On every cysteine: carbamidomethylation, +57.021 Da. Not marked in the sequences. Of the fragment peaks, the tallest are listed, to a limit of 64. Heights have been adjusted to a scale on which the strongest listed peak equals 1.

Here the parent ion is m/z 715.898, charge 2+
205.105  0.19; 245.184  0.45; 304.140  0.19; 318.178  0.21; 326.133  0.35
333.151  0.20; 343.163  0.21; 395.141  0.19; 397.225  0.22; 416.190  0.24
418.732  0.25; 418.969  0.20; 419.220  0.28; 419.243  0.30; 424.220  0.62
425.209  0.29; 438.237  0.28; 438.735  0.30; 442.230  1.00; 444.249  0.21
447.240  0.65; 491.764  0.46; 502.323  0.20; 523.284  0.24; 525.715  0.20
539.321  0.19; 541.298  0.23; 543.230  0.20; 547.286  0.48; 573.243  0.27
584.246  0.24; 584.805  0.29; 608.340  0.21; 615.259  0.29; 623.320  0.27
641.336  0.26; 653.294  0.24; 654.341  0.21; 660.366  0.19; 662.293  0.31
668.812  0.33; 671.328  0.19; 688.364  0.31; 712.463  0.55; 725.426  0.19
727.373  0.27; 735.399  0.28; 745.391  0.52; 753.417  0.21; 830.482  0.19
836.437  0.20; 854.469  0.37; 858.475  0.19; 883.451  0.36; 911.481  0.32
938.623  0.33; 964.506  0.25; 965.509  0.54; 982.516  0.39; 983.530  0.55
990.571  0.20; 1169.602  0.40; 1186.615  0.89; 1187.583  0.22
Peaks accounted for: 245.184 = y2 +IL; 343.163 = b3 +QVD; 442.230 = b4 +V; 753.417 = b7 +PTL; 854.469 = b8 +T; 911.481 = b9 +G; 982.516 = b10 +A; 1186.615 = b12 +FG; 660.366 = y7-H2O; 326.133 = b3-NH3; 424.220 = b4-H2O; 425.209 = b4-NH3; 735.399 = b7-H2O; 836.437 = b8-H2O; 964.506 = b10-H2O; 965.509 = b10-NH3; 1169.602 = b12-NH3; 541.298 = internal-PTLTGA
Candidates, best first:
1. QVDVPTLTGAFGIL (99%)
PTMs: none
Explained intensity: 36%
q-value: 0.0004
Protein match: ATP synthase F(1) complex subunit delta, mitochondrial (ATP5F1D, P30049)
Organism: Homo sapiens
Order taken from the database: Q1-D3, P5-L7, F11-G12

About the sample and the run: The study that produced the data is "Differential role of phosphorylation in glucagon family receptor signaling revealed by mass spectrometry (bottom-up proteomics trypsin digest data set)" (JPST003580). The sample analysed here came from Homo sapiens. Sample details: strain: FreeStyle 293-F; material: cells; treatment: glucagon (1-29); dose: 1 µM; time: 10 min. The peptides result from digestion with trypsin.